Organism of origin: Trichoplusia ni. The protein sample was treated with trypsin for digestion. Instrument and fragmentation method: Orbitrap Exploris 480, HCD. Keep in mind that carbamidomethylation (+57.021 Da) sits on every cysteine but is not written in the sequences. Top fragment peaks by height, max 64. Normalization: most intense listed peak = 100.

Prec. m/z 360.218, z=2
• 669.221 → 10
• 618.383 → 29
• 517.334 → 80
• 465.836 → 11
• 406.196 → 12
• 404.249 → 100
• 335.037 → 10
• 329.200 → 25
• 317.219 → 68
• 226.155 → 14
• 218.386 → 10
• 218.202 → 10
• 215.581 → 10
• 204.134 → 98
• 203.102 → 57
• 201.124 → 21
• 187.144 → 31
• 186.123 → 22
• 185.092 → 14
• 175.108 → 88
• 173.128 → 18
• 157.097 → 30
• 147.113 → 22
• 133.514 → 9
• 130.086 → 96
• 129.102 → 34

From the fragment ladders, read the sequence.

Neutral precursor mass: 718.421 Da, from m/z 360.218 at charge 2+.

In the y series, reading runs from the C-terminus and begins at water plus a proton (19.018):
y1 147.113: +128.095 = K
y2 204.134: +57.021 = G
y3 317.219: +113.085 = L/I
y4 404.249: +87.030 = S
y5 517.334: +113.085 = L/I
y6 618.383: +101.049 = T
The last y ion falls 101.05 short of MH+, which corresponds to T

The matching sequence is TTISLGK, which has a calculated mass of 718.423 Da. Note that the steps do not separate L from I.

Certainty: 0.99
Interpreted peaks:
129.102 y(1)-H2O
130.086 y(1)-NH3
147.113 y(1)
173.128 internal-IS-CO
175.108 a(2)
185.092 b(2)-H2O
186.123 y(2)-H2O
201.124 internal-IS
203.102 b(2)
204.134 y(2)
317.219 y(3)
404.249 y(4)
517.334 y(5)
618.383 y(6)